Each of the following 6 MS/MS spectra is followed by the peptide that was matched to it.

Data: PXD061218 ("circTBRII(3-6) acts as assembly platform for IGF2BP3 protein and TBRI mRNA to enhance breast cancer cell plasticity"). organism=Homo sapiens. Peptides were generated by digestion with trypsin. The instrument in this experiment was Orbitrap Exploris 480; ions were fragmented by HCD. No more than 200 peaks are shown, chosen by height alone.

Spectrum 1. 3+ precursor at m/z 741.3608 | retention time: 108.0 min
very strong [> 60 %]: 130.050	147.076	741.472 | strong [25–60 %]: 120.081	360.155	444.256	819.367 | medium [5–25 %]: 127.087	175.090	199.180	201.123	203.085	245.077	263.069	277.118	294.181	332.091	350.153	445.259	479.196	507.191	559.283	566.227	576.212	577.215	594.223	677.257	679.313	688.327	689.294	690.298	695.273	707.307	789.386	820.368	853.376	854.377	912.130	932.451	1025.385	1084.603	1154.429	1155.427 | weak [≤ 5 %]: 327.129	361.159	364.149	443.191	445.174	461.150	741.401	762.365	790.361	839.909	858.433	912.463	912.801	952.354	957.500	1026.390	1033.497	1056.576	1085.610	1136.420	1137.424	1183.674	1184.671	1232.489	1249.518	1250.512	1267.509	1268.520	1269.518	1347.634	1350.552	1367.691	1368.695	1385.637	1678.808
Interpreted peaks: 201.123 [a2] | 444.256 [y4] | 445.259 [y4 iso1] | 559.283 [y5] | 688.327 [y6] | 762.365 [b6] | 819.367 [y7] | 820.368 [y7 iso1] | 932.451 [y8] | 1033.497 [y9]
Putative IDs:
#1 EVLQEYIAGADTIMEDPATR (prob. 0.90)
Explained intensity: 13%
Backbone bonds with an ion: 7 of 19
Neutral mass: 2221.061 Da
Order taken from the database: E1-Y6, I7-D11, P17-R20

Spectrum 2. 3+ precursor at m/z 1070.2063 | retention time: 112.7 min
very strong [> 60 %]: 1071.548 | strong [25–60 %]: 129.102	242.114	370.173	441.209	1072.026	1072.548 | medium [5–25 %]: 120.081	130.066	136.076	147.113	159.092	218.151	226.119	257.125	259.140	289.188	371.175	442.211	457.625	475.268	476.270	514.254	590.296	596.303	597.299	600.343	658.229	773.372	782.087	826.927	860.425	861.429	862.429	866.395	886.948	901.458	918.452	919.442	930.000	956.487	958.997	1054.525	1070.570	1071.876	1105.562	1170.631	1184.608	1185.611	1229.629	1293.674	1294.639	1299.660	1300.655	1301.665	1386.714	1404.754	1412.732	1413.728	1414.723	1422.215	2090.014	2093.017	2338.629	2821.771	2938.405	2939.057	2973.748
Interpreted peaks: 120.081 [imm F] | 129.102 [y1-H2O] | 136.076 [imm Y] | 147.113 [y1] | 159.092 [imm W] | 218.151 [y2] | 242.114 [b2] | 289.188 [y3] | 370.173 [b3] | 371.175 [b3 iso1] | 441.209 [b4] | 442.211 [b4 iso1] | 475.268 [y4] | 476.270 [y4 iso1] | 590.296 [y5] | 596.303 [int PLAQAD] | 860.425 [y8] | 956.487 [y9-NH3] | 1184.608 [y11] | 1185.611 [y11 iso1]
Putative IDs:
#1 [Acetyl]-AQQAADKYLYVDKNFINNPLAQADWAAK (prob. 0.90)
Explained intensity: 34%
Backbone bonds with an ion: 10 of 27
Neutral mass: 3207.597 Da
Order taken from the database: A1-Q2, A5-N17, N18-L20, A21-A23

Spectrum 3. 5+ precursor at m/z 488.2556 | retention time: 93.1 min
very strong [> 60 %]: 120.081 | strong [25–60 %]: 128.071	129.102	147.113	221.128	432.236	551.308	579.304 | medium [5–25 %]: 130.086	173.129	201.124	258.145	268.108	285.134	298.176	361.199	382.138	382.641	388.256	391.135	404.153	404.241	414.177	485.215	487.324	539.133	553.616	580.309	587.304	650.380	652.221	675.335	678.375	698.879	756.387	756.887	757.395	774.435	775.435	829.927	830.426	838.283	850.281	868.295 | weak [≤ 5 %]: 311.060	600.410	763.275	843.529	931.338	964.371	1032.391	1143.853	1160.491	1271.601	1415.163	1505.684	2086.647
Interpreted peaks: 120.081 [imm F] | 129.102 [y1-H2O] | 130.086 [y1-NH3] | 147.113 [y1] | 173.129 [int VT-CO] | 201.124 [int VT] | 258.145 [y2-NH3] | 361.199 [b3] | 388.256 [y3] | 404.241 [a4] | 432.236 [b4] | 551.308 [a5] | 553.616 [y14+++] | 579.304 [b5] | 580.309 [b5 iso1] | 587.304 [y15+++] | 600.410 [y5] | 650.380 [a6] | 678.375 [b6] | 698.879 [y12++] | 756.387 [y13++] | 756.887 [y13++ iso1] | 757.395 [y13++ iso2] | 829.927 [y14++] | 830.426 [y14++ iso1] | 843.529 [y7]
Putative IDs:
#1 RGFAFVTFDDHDSVDKIVIQK (prob. 0.99)
Explained intensity: 65%
Backbone bonds with an ion: 11 of 20
Neutral mass: 2436.242 Da
Order taken from the database: R1-F3, D10-V14, D15-K16, I17-V18, I19-Q20

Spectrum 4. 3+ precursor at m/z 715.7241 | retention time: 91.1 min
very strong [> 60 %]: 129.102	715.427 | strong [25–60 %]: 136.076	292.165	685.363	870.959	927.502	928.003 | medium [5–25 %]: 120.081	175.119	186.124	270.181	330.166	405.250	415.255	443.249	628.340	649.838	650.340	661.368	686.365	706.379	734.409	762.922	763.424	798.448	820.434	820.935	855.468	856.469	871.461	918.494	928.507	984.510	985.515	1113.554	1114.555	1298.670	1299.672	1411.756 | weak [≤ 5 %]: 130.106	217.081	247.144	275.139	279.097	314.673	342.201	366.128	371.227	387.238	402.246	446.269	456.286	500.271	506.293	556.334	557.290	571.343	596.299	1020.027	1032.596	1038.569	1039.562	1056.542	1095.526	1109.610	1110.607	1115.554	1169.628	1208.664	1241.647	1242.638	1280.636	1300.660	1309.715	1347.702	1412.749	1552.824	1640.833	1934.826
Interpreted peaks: 136.076 [imm Y] | 175.119 [y1] | 186.124 [int GK] | 217.081 [int TD] | 275.139 [b2-NH3] | 292.165 [b2] | 314.673 [y5++] | 330.166 [int ITD] | 342.201 [int DII] | 387.238 [b3-H2O] | 402.246 [y3] | 405.250 [b3] | 443.249 [int ITDI] | 506.293 [b4] | 628.340 [y5] | 649.838 [y12++] | 650.340 [y12++ iso1] | 661.368 [y18+++] | 685.363 [y6] | 686.365 [y6 iso1] | 706.379 [y13++] | 734.409 [b6] | 762.922 [y14++] | 763.424 [y14++ iso1] | 798.448 [y7] | 820.434 [y15++] | 820.935 [y15++ iso1] | 855.468 [y8] | 856.469 [y8 iso1] | 870.959 [y16++] | 871.461 [y16++ iso1] | 918.494 [y17-H2O++] | 927.502 [y17++] | 928.003 [y17++ iso1] | 928.507 [y17++ iso2] | 984.510 [y9] | 985.515 [y9 iso1] | 1113.554 [y10] | 1114.555 [y10 iso1] | 1115.554 [y10 iso2] | 1241.647 [y11] | 1298.670 [y12] | 1299.672 [y12 iso1] | 1347.702 [b12] | 1411.756 [y13] | 1412.749 [y13 iso1]
Putative IDs:
#1 YKITDIIGKEEGIGPENLR (prob. 0.99)
Explained intensity: 66%
Backbone bonds with an ion: 16 of 18
Neutral mass: 2144.150 Da
Order taken from the database: P15-E16, N17-L18

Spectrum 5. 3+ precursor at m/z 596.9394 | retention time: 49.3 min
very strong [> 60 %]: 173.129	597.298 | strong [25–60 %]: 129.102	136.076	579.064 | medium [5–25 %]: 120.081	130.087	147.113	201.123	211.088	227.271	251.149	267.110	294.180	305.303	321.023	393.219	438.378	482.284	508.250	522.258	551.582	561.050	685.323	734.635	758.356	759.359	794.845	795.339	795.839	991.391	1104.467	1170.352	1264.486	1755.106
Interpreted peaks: 129.102 [y1-H2O] | 130.087 [y1-NH3] | 136.076 [imm Y] | 147.113 [y1] | 393.219 [y3] | 522.258 [y4] | 685.323 [y5] | 758.356 [b6] | 759.359 [b6 iso1]
Putative IDs:
#1 KLEEEEQAM[Oxidation]YEM[Oxidation]VK (prob. 0.90)
Explained intensity: 27%
Backbone bonds with an ion: 5 of 13
Neutral mass: 1787.796 Da
Order taken from the database: K1-E6, Q7-M9, M12-V13

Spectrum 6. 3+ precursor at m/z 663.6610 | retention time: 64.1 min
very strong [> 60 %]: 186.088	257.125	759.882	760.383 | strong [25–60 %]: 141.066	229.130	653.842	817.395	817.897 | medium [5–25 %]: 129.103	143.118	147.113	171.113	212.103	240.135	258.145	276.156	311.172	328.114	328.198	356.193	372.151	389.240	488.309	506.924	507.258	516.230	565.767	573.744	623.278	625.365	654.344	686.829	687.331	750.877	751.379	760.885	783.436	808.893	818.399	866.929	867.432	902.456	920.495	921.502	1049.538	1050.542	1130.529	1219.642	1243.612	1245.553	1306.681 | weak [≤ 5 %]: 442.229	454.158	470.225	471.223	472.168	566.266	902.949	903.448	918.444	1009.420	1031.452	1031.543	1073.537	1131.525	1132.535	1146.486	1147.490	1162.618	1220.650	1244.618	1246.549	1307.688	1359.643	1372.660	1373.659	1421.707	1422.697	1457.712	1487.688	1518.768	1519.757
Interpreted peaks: 129.103 [y1-H2O] | 143.118 [int AV-CO] | 147.113 [y1] | 171.113 [int AV] | 186.088 [b3] | 229.130 [a4] | 257.125 [b4] | 258.145 [y2-H2O] | 276.156 [y2] | 328.114 [int DPD] | 328.198 [a5] | 356.193 [b5] | 389.240 [y3] | 470.225 [int PDSGL] | 488.309 [y4] | 625.365 [y5] | 653.842 [y12++] | 654.344 [y12++ iso1] | 750.877 [y14-H2O++] | 751.379 [y14-H2O++ iso1] | 759.882 [y14++] | 760.383 [y14++ iso1] | 760.885 [y14++ iso2] | 783.436 [y7] | 817.395 [y15++] | 817.897 [y15++ iso1] | 818.399 [y15++ iso2] | 866.929 [y16++] | 867.432 [y16++ iso1] | 902.456 [y17++] | 920.495 [y8] | 921.502 [y8 iso1] | 1049.538 [y9] | 1050.542 [y9 iso1] | 1162.618 [y10] | 1219.642 [y11] | 1220.650 [y11 iso1] | 1306.681 [y12] | 1307.688 [y12 iso1] | 1421.707 [y13] | 1518.768 [y14]
Putative IDs:
#1 GGAAVDPDSGLEHSAHVLEK (prob. 0.99)
Explained intensity: 77%
Backbone bonds with an ion: 16 of 19
Neutral mass: 1987.961 Da
Order taken from the database: G1-A3, S14-A15